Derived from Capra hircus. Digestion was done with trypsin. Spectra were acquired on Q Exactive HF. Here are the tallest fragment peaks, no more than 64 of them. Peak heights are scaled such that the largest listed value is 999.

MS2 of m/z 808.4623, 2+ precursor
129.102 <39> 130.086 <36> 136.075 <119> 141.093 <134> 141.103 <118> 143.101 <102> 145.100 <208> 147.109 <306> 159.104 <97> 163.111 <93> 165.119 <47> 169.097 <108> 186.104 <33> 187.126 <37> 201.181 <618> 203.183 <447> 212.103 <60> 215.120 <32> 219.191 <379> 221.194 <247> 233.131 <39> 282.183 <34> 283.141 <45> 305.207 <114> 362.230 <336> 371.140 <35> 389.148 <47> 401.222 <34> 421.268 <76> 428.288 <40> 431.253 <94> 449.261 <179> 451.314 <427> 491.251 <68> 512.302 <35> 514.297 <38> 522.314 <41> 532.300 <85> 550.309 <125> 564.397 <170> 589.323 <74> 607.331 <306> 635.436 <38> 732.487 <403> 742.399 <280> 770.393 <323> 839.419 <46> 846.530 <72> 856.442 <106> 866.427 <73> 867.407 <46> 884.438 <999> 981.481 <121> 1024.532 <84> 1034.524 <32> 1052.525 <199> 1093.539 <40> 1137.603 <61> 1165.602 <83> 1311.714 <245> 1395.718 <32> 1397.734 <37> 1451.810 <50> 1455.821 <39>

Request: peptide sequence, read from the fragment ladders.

Given a precursor m/z of 808.4623 and a charge of 2+, the neutral mass equals 1614.910 Da.

y ions, from the C-terminus, starting at water plus a proton (19.018):
y1 451.314: +432.296 = K(+304.21)
y2 564.397: +113.083 = L/I
y3 635.436: +71.039 = A
y4 732.487: +97.051 = P
y5 846.530: +114.043 = N
MH+ - last y ion: 769.39 = a stretch of undetermined residues

b series read N-terminus first; origin at a proton (1.007):
b1 362.230: +361.223 = G with the terminal +304.21
b2 449.261: +87.031 = S
b3 550.309: +101.048 = T
b4 607.331: +57.022 = G
b5 770.393: +163.062 = Y
b6 884.438: +114.045 = N
b7 981.481: +97.043 = P
b8 1052.525: +71.044 = A
b9 1165.602: +113.077 = L/I
Step from the final b ion to the whole peptide (MH+ - H2O): 432.30 = K(+304.21)

The matched peptide is (itraq8)-GSTGYNPALK(itraq8), calculated mass 1614.919 Da. Caveat: nothing in these steps tells L from I.

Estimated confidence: almost certain
Assigned peaks: imm. Y at 136.075; int. PA-CO at 141.103; int. PA at 169.097; int. NP at 212.103; b1 at 362.230; a2 at 421.268; b2-H2O at 431.253; b2 at 449.261; y1 at 451.314; a3 at 522.314; b3-H2O at 532.300; b3 at 550.309; y2 at 564.397; b4-H2O at 589.323; b4 at 607.331; y3 at 635.436; y4 at 732.487; a5 at 742.399; b5 at 770.393; y5 at 846.530; a6 at 856.442; b6-H2O at 866.427; b6-NH3 at 867.407; b6 at 884.438; b7 at 981.481; a8 at 1024.532; b8-H2O at 1034.524; b8 at 1052.525; b9 at 1165.602